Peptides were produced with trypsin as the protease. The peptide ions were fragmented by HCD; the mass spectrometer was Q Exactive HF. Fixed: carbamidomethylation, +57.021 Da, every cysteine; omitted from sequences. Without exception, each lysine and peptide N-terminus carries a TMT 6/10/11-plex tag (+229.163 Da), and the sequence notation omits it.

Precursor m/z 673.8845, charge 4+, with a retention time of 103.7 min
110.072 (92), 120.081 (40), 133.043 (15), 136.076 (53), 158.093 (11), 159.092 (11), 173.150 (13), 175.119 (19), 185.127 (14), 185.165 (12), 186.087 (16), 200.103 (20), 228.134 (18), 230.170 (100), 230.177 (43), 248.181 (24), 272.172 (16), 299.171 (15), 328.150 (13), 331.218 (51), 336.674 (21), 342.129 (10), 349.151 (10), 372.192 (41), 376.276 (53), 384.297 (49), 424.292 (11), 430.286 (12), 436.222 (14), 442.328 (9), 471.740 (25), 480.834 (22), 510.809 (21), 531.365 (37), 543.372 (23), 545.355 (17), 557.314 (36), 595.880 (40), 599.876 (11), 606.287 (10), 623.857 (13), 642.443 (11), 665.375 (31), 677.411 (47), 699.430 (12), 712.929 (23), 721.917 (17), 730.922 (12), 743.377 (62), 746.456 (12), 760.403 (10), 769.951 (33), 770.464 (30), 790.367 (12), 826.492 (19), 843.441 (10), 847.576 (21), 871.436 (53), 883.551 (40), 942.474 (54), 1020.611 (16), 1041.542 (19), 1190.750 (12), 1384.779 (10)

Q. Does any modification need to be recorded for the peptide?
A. No, there is none to report.

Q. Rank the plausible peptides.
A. TPEDAQAVINAYTEINKK [secure]

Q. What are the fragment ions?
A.
mz,ion
230.170,cleaved tag
743.377,b5+
942.474,b7+
871.436,b6+
376.276,y1+
136.076,imm(Y)
331.218,b1+
677.411,y7++
595.880,y6++
557.314,b3+
769.951,y9++
712.929,y8++
480.834,y4++
847.576,y3+
1041.542,b8+
826.492,y10++
545.355,y5++
299.171,internal QAV
1190.750,y6+
424.292,y3++
843.441,a6+
349.151,internal NAY
342.129,internal PED